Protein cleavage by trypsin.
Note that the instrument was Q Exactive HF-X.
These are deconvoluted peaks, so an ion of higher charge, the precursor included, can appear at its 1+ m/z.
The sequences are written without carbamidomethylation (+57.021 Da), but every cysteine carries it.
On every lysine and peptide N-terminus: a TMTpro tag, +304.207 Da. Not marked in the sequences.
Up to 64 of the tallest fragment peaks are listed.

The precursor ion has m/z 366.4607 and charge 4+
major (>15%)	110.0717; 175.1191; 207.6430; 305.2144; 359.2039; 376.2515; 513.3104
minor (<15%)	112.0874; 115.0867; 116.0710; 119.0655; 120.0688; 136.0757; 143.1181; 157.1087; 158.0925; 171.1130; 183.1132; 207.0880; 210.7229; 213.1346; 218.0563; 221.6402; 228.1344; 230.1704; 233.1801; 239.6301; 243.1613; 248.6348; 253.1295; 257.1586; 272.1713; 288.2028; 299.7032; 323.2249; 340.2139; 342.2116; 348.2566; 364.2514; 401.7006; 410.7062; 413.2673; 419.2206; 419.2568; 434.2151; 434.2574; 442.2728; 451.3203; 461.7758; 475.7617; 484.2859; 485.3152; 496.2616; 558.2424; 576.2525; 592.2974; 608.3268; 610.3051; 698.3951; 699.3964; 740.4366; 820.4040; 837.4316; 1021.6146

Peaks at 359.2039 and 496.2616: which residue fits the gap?
Observed difference: 137.0577. Matching residue: histidine (H). Residue mass: 137.0589.

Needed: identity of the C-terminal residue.
R, that is, arginine.

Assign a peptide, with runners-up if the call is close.
AHLGGLNHSPR
Confidence: almost certain, 99%

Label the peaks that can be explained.
imm(H)	110.0717
imm(R-NH3)	112.0874
int LG-CO	143.1181
y1-H2O	157.1087
y1-NH3	158.0925
int LG	171.1130
y1	175.1191
int LN	228.1344
y4-H2O++	239.6301
y4++	248.6348
b2++	257.1586
y2	272.1713
intact tag	305.2144
b4++	342.2116
a1	348.2566
y3	359.2039
b1	376.2515
y8-NH3++	410.7062
y8++	419.2206
y9++	475.7617
b7++	484.2859
a2	485.3152
y4	496.2616
b2	513.3104
y5-H2O	592.2974
y5	610.3051
b5	740.4366
y8-NH3	820.4040
y8	837.4316

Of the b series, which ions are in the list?
b1, b2, b4, b5 and b7.

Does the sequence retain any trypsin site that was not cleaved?
Count: 0.

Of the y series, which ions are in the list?
y1, y2, y3, y4, y5, y8 and y9.